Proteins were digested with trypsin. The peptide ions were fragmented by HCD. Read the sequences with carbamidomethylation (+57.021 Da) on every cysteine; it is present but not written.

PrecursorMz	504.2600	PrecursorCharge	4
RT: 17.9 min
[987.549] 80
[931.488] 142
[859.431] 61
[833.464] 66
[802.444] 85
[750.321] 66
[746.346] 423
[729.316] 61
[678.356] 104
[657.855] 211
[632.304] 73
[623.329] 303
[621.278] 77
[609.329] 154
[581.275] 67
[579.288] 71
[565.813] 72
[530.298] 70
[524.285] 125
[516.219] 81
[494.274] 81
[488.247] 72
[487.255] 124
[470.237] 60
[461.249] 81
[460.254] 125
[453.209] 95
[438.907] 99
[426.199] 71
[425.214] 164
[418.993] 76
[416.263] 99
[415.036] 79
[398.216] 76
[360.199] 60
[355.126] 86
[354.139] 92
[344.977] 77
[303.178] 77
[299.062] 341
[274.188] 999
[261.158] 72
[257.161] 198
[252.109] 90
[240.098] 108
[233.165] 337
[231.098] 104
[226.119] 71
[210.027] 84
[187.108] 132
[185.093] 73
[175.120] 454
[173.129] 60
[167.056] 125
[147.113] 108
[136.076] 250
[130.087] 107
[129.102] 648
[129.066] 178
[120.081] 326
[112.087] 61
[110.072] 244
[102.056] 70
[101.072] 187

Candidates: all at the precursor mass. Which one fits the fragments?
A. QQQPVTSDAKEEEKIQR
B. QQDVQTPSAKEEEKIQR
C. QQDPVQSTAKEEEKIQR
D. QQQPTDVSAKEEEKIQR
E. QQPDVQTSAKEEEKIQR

Answer: B
The counts of b and y ions that match are 8 for A, 10 for B, 7 for C, 8 for D and 8 for E.

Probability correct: 0.99
Fragment ions:
a1: 101.07
immonium E: 102.06
immonium R-NH3: 112.09
y1: 175.12
b2-NH3: 240.10
y2: 303.18
b3-H2O: 354.14
b3-NH3: 355.13
y3: 416.26
y11+++: 438.91
b4-H2O: 453.21
y8++: 530.30
y9++: 565.81
b5-H2O: 581.28
y10++: 609.33
y11++: 657.86
y6: 802.44
y7: 931.49